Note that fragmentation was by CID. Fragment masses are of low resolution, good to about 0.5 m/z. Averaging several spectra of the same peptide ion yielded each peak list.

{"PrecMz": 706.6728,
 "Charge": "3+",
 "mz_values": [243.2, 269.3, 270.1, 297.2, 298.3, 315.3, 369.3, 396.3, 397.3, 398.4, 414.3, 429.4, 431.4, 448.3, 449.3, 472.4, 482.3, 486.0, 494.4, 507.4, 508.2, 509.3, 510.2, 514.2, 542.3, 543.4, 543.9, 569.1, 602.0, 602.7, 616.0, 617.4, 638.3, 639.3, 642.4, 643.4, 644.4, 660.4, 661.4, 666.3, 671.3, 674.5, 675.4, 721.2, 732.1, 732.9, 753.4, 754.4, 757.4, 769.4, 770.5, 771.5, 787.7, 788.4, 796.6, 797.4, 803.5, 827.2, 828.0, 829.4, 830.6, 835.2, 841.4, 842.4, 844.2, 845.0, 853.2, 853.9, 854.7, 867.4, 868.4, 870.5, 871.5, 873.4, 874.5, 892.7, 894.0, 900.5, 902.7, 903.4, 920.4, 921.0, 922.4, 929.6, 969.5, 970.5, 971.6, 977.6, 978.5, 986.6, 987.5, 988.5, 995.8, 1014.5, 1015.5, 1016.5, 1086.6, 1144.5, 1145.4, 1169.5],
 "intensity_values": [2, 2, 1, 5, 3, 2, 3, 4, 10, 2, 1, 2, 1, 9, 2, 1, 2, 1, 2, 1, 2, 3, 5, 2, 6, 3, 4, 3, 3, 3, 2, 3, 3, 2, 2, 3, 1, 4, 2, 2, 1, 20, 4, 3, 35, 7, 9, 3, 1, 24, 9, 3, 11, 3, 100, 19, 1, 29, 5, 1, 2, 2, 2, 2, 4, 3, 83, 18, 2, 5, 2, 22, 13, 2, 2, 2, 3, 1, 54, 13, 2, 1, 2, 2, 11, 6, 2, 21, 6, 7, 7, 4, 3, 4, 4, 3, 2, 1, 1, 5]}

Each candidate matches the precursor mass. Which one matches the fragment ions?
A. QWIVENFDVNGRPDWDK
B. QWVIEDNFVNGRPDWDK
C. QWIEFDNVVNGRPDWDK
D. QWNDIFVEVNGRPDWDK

QWVIEDNFVNGRPDWDK, candidate B. Tally of matched b and y ions: 15 for A, 18 for B, 11 for C and 15 for D.

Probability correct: 99%
Peak annotations:
ion	m/z
b2-H2O	297.2
b3-H2O	396.3
b3-NH3	397.3
b3-NH3 M+1	398.4
y3	448.3
y3 M+1	449.3
y8++	494.4
b4-H2O	509.3
y9++	543.9
y10++	617.4
b5-H2O	638.3
y5	660.4
y11++	674.5
y12++	732.1
b6-H2O	753.4
b13-H2O++	769.4
y13-H2O++ or y13-NH3++	787.7
y13++	796.6
y14++	853.2
b7-H2O	867.4
b7-H2O M+1	868.4
y15++	902.7
y8-H2O	969.5
y8-H2O M+1	970.5
b16-H2O++	977.6
y8	987.5
y8 M+1	988.5
y9	1086.6